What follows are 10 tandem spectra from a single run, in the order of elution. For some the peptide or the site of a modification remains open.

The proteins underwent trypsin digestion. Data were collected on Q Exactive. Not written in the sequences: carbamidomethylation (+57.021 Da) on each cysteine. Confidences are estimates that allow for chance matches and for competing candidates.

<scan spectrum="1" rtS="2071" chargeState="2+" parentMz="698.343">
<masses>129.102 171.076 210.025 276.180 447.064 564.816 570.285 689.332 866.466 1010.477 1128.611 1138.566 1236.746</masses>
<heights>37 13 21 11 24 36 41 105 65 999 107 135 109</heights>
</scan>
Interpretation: EQKPCLCGYLK
ID confidence: low
Measured neutral mass: 1394.671 Da
Labelled peaks: 1010.477 -> y8, 1138.566 -> y9, 689.332 -> parent-H2O^2, 129.102 -> y1-H2O

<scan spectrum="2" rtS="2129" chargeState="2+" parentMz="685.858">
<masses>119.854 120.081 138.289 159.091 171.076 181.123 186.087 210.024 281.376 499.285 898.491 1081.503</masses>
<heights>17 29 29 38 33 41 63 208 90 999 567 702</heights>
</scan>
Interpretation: GQTWTINAPPGTK
ID confidence: fairly high
PTMs: none
Calculated mass: 1369.6990 Da
Cleavages seen: 3 of 12
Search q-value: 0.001
Measured neutral mass: 1369.701 Da
Labelled peaks: 499.285 -> y5, 898.491 -> y9, 186.087 -> b2, 159.091 -> Imm-W

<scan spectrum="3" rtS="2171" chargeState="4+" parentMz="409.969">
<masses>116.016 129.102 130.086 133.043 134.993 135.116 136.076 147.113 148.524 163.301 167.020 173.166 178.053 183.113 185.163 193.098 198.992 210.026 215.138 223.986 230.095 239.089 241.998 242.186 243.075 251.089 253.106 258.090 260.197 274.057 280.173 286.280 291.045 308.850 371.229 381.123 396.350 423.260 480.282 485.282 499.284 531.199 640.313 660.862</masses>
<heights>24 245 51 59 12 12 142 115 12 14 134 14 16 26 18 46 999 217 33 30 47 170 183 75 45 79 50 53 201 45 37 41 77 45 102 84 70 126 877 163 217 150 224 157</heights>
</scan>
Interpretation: LKEQKPCLCGYLK
ID confidence: high
PTMs: only the fixed ones
Calculated mass: 1635.8477 Da
Cleavages seen: 8 of 12
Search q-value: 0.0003
Measured neutral mass: 1635.847 Da
Labelled peaks: 480.282 -> y4, 129.102 -> y1-H2O, 640.313 -> y5, 499.284 -> b4, 260.197 -> y2, 136.076 -> Imm-Y, 423.260 -> y3, 147.113 -> y1, 371.229 -> b3, 381.123 -> int. CGY, 242.186 -> b2, 133.043 -> Imm-C(cam), 130.086 -> y1-NH3

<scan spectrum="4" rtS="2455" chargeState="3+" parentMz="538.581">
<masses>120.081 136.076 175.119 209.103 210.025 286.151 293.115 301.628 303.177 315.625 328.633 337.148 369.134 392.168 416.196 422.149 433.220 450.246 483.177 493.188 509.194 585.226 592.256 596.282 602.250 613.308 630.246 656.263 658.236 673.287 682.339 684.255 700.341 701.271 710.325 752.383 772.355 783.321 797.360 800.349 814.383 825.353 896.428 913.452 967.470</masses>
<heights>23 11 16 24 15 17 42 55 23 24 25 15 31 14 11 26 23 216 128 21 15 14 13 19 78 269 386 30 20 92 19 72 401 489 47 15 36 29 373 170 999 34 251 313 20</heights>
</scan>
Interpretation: AHCNFAVNSYFQR
ID confidence: high
PTMs: only the fixed ones
Calculated mass: 1612.7205 Da
Cleavages seen: 11 of 12
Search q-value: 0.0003
Measured neutral mass: 1612.721 Da
Labelled peaks: 814.383 -> y6, 700.341 -> y5, 630.246 -> b5, 797.360 -> y6-NH3, 913.452 -> y7, 613.308 -> y4, 896.428 -> y7-NH3, 450.246 -> y3, 800.349 -> b7, 483.177 -> b4, 602.250 -> a5, 684.255 -> b6-NH3, 772.355 -> a7, 369.134 -> b3, 783.321 -> b7-NH3, 422.149 -> int. CNF, 315.625 -> b5^2, 209.103 -> b2, 433.220 -> y3-NH3, 303.177 -> y2, 120.081 -> Imm-F, 493.188 -> int. CNFA, 967.470 -> y8-NH3, 596.282 -> y4-NH3, 286.151 -> y2-NH3, 175.119 -> y1, 392.168 -> b7-NH3^2, 136.076 -> Imm-Y

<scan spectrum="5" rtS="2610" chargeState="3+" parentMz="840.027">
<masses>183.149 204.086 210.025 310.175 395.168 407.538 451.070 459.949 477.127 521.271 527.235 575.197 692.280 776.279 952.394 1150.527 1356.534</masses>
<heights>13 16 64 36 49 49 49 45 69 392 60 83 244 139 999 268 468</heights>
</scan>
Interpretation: CGIM[Oxidation]DVPYPLSTSDNCGNPNYK
ID confidence: low
Measured neutral mass: 2517.059 Da
Labelled peaks: 952.394 -> b8, 1356.534 -> y12, 521.271 -> y4, 692.280 -> b6, 575.197 -> b5-H2O, 310.175 -> y2

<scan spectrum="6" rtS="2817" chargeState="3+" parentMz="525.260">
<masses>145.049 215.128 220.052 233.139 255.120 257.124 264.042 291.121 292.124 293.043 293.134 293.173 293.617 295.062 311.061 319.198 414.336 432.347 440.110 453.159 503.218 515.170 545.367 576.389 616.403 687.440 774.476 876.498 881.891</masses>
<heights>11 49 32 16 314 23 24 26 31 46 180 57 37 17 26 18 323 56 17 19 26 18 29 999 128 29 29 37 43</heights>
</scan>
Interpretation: GASCYFNSAAILTAK
ID confidence: fairly high
PTMs: only the fixed ones
Calculated mass: 1572.7606 Da
Cleavages seen: 5 of 14
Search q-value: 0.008
Measured neutral mass: 1572.758 Da
Labelled peaks: 616.403 -> y6, 687.440 -> y7, 545.367 -> y5, 774.476 -> y8, 319.198 -> y3

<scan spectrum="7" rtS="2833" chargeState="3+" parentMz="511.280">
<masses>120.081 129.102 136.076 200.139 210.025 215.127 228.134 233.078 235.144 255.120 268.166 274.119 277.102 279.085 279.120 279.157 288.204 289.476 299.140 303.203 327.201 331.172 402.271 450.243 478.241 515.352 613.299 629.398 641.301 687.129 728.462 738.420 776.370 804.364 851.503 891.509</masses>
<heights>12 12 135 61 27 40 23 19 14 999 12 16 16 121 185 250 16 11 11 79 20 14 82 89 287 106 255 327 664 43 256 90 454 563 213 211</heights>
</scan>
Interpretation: RSSFYYVNLVGVK
ID confidence: high
PTMs: none
Calculated mass: 1530.8195 Da
Cleavages seen: 8 of 12
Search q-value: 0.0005
Measured neutral mass: 1530.818 Da
Labelled peaks: 641.301 -> b5, 804.364 -> b6, 776.370 -> a6, 629.398 -> y6, 478.241 -> b4, 728.462 -> y7, 136.076 -> Imm-Y, 515.352 -> y5, 450.243 -> a4, 402.271 -> y4, 303.203 -> y3, 200.139 -> int. NL-CO, 228.134 -> int. NL, 327.201 -> int. VNL, 331.172 -> b3, 120.081 -> Imm-F, 129.102 -> y1-H2O

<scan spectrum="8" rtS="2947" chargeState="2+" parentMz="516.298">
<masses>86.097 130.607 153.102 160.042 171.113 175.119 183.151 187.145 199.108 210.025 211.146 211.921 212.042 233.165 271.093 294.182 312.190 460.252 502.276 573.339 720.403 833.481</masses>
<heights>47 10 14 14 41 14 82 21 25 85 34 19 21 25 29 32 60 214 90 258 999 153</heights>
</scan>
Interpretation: TPLFLGLDR
ID confidence: high
PTMs: none
Calculated mass: 1030.5811 Da
Cleavages seen: 5 of 8
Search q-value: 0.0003
Measured neutral mass: 1030.581 Da
Labelled peaks: 720.403 -> y6, 573.339 -> y5, 460.252 -> y4, 833.481 -> y7, 183.151 -> int. PL-CO, 312.190 -> b3, 86.097 -> Imm-L/I, 171.113 -> a2, 211.146 -> int. PL, 294.182 -> b3-H2O, 199.108 -> b2, 175.119 -> y1

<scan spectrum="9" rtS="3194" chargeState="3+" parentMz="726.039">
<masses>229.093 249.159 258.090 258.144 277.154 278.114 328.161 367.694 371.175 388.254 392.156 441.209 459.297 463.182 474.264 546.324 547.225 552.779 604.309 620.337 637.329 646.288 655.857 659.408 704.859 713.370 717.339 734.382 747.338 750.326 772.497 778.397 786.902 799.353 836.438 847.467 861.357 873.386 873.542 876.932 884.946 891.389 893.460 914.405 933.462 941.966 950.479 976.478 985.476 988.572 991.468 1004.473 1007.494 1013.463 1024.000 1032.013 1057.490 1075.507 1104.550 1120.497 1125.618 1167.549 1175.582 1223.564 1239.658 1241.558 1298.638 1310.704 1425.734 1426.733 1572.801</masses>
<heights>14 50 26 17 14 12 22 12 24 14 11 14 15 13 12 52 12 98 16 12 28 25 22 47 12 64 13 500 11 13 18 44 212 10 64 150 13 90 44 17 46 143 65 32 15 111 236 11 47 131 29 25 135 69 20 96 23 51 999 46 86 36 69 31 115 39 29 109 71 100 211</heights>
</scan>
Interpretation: IYNNVFDANHDTLLSALQK
ID confidence: high
PTMs: none
Calculated mass: 2175.0960 Da
Cleavages seen: 16 of 18
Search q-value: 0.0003
Measured neutral mass: 2175.095 Da
Labelled peaks: 950.479 -> y17^2, 786.902 -> y14^2, 1572.801 -> y14, 988.572 -> y9, 1239.658 -> y11, 941.966 -> y17-NH3^2, 1310.704 -> y12, 1426.733 -> y13 13C, 1032.013 -> y18^2, 1125.618 -> y10, 1425.734 -> y13, 893.460 -> y16^2, 713.370 -> y13^2, 836.438 -> y15^2, 546.324 -> y5, 249.159 -> a2, 659.408 -> y6, 884.946 -> y16-NH3^2, 873.542 -> y8, 778.397 -> y14-NH3^2, 655.857 -> y12^2, 328.161 -> int. NNV, 772.497 -> y7, 258.144 -> y2-NH3, 604.309 -> b5, 459.297 -> y4, 277.154 -> b2, 388.254 -> y3, 704.859 -> y13-NH3^2, 620.337 -> y11^2, 392.156 -> int. YNN

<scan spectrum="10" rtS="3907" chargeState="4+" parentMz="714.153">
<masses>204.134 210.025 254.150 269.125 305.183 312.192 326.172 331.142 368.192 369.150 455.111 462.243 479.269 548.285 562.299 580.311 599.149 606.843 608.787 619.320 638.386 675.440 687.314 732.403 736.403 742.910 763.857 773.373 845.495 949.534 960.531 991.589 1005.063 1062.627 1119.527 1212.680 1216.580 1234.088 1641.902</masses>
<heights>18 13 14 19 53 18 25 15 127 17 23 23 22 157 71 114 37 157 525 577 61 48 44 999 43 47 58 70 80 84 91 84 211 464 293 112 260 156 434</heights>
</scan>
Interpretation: GPNPITPDVLKPDLIAPGVNILAGWTGK
ID confidence: fairly high
PTMs: none
Calculated mass: 2852.5800 Da
Cleavages seen: 10 of 27
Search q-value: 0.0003
Measured neutral mass: 2852.583 Da
Labelled peaks: 732.403 -> y7, 619.320 -> y6, 1641.902 -> b16, 1005.063 -> b20^2, 548.285 -> y5, 606.843 -> y12^2, 368.192 -> int. PGVN, 580.311 -> b6, 1212.680 -> y12, 845.495 -> y8, 562.299 -> b6-H2O, 305.183 -> y3, 326.172 -> int. PDL, 462.243 -> b5-NH3, 479.269 -> b5, 269.125 -> b3, 312.192 -> int. PIT, 204.134 -> y2, 254.150 -> int. PGV